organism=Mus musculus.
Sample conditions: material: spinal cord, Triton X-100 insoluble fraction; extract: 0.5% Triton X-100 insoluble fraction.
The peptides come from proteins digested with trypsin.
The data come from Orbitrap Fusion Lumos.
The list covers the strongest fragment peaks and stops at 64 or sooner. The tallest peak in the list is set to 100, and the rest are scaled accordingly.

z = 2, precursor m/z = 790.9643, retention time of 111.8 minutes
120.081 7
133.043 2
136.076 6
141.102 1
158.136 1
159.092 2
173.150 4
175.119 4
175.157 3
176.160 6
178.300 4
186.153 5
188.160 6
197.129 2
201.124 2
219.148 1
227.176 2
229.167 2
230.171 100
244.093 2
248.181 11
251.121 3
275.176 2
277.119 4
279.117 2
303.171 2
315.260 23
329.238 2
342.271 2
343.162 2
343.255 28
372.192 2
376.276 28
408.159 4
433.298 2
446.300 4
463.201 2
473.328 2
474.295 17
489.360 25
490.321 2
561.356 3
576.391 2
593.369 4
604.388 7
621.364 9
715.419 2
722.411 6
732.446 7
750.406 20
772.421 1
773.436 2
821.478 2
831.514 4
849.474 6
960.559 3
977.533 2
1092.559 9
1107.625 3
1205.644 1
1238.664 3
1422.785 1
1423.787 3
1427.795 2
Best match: (+229.16)-IMFEVQDLK(+229.16)
Match confidence: near certain
Theoretical neutral mass: 1579.9049 Da; Mass error: +5.8 ppm; Matched intensity: 78%; Bonds covered: 8 of 8; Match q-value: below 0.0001; Species: Mus musculus; Observed mass: 1579.914 Da
Fragment assignments:
376.276  y1
489.360  y2
604.388  y3
732.446  y4
831.514  y5
960.559  y6
1107.625  y7
1238.664  y8
343.255  b1
474.295  b2
621.364  b3
750.406  b4
849.474  b5
977.533  b6
1092.559  b7
1205.644  b8
715.419  y4-NH3
315.260  a1
446.300  a2
593.369  a3
722.411  a4
821.478  a5
244.093  internal-QD
251.121  internal-MF-CO
277.119  internal-FE
279.117  internal-MF
343.162  internal-VQD
408.159  internal-MFE
120.081  immonium F
230.171  intact tag